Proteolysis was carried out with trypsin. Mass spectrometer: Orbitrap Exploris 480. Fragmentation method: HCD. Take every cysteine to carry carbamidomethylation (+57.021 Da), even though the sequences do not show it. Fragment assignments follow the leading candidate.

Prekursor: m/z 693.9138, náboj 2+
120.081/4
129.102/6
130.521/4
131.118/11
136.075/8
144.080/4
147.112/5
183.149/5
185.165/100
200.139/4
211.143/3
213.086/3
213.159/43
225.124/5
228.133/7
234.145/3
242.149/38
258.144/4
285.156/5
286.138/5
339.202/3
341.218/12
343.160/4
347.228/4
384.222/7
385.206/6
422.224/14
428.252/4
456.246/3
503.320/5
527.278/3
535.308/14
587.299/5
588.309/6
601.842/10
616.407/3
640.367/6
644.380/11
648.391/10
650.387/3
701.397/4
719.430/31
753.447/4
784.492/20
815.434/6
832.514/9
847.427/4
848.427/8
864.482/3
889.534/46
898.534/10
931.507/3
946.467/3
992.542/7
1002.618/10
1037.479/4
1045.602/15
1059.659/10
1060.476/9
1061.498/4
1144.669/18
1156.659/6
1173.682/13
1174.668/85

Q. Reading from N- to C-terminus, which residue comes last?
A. Lysine, symbol K.

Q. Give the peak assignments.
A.
147.112 → y1
234.145 → y2
422.224 → y4
535.308 → y5
648.391 → y6
719.430 → y7
832.514 → y8
889.534 → y9
1002.618 → y10
1174.668 → y12
644.380 → y13++
213.159 → b2
385.206 → b4
129.102 → y1-H2O
1156.659 → y12-H2O
650.387 → b7-H2O
185.165 → a2
228.133 → GLG internal
242.149 → GIA internal
286.138 → IN[Deamidated]G internal
341.218 → GLGI internal
343.160 → N[Deamidated]GLG internal

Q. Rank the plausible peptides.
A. VIN[Deamidated]GLGIAIISTSK (very strong, 99%)

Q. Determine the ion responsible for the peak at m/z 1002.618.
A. The peak at m/z 1002.618 is the ion y10, which here means the last 10 residues (LGIAIISTSK), charge 1+.

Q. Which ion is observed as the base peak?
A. Identity of m/z 185.165: a2 - the first 2 residues (VI), charge 1+, minus CO.

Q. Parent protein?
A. Small ribosomal subunit protein uS8 (rpsH, Q8A490, Bacteroides thetaiotaomicron), residues 96 to 109 (not unique: other genes encoding it, 2).